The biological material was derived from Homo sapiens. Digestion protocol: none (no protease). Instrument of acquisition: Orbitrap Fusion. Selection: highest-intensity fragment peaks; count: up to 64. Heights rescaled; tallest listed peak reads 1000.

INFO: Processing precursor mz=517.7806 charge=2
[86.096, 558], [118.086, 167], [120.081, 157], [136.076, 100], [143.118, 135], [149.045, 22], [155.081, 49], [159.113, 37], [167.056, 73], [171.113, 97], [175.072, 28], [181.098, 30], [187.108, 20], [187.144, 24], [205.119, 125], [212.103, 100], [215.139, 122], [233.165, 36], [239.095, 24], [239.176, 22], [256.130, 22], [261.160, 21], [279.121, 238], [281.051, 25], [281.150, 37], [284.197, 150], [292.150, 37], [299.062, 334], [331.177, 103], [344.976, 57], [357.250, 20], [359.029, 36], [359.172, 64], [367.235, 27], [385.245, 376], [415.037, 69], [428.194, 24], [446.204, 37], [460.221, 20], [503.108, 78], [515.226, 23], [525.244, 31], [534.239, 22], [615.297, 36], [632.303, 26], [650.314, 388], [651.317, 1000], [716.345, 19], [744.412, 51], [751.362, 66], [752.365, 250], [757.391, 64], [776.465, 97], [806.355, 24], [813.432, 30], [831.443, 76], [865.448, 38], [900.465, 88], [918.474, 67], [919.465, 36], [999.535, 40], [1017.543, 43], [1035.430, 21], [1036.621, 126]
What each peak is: 118.086 y1, 205.119 y2, 292.150 y3, 650.314 y7, 751.362 y8, 171.113 b2, 284.197 b3, 385.245 b4, 187.108 y2-H2O, 632.303 y7-H2O, 367.235 b4-H2O, 143.118 a2, 357.250 a4, 212.103 int PGG, 256.130 int TPG, 359.172 int PGGF, 446.204 int PGGFS, 86.096 imm L/I, 120.081 imm F
Top hit: GLITPGGFSSV
Confidence in the match: almost certain, 99%
PTMs: none
Calculated mass: 1033.5444 Da
Share of listed intensity explained: 40%
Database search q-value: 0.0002
Source protein: Splicing factor 3B subunit 2 (SF3B2, Q13435)
Protein positions: 744-754
Neutral mass: 1033.547 Da
Order taken from the database: G1-L2, P5-F8